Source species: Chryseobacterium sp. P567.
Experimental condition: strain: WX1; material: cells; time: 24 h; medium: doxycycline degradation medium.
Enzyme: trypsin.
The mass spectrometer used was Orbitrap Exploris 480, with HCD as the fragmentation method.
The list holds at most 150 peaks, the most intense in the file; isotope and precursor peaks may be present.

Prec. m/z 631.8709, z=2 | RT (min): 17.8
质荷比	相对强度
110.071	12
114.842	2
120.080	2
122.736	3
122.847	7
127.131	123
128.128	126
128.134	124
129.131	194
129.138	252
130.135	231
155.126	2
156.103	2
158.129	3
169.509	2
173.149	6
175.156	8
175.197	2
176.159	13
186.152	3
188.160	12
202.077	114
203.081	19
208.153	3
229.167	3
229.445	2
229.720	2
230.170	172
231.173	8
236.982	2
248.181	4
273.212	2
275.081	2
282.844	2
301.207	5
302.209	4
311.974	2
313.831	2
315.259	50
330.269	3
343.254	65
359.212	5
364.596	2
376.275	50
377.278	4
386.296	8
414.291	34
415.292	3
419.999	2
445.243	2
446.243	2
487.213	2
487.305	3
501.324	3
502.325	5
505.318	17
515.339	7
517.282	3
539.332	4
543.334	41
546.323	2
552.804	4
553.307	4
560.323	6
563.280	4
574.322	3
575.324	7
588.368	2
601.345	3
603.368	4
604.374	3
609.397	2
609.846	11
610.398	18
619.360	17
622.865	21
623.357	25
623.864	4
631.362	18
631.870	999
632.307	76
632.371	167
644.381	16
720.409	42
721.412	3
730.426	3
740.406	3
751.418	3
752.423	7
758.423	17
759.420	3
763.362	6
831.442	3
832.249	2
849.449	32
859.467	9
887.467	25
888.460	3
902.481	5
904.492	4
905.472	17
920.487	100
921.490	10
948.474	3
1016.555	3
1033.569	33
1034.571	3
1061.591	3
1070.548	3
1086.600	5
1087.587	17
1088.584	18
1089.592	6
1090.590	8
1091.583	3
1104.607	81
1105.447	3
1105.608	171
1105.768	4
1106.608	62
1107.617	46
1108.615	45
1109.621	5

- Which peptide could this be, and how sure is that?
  {"(+229.16)-IAETNEK(+229.16)": "98%"}

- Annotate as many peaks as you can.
  631.870: parent^2+; 129.138: reporter ion; 130.135: reporter ion; 129.131: reporter ion; 230.170: tag ion; 632.371: parent^2+ M+1; 128.128: reporter ion; 128.134: reporter ion; 127.131: reporter ion; 920.487: y6; 343.254: b1; 376.275: y1; 315.259: a1; 720.409: y4; 543.334: b3; 414.291: b2; 849.449: y5; 887.467: b6; 623.357: parent-NH3^2+; 622.865: parent-H2O^2+; 619.360: y3; 758.423: b5; 505.318: y2; 644.381: b4; 921.490: y6 M+1; 859.467: a6; 231.173: tag ion M+1; 386.296: a2; 515.339: a3; 902.481: y6-H2O; 377.278: y1 M+1; 623.864: parent-NH3^2+ M+1; 740.406: b5-H2O; 759.420: b5 M+1; 730.426: a5; 721.412: y4 M+1; 487.305: y2-H2O; 831.442: y5-H2O; 415.292: b2 M+1; 601.345: y3-H2O

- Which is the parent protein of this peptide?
  DNA mismatch repair protein MutS (EU348_03770, A0A411DIY9, Chryseobacterium indologenes), residues 652 to 658 (other genes whose proteins hold it: 1).

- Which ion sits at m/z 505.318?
  m/z 505.318 is labelled y2, which refers to the last 2 residues (EK), charge 1+.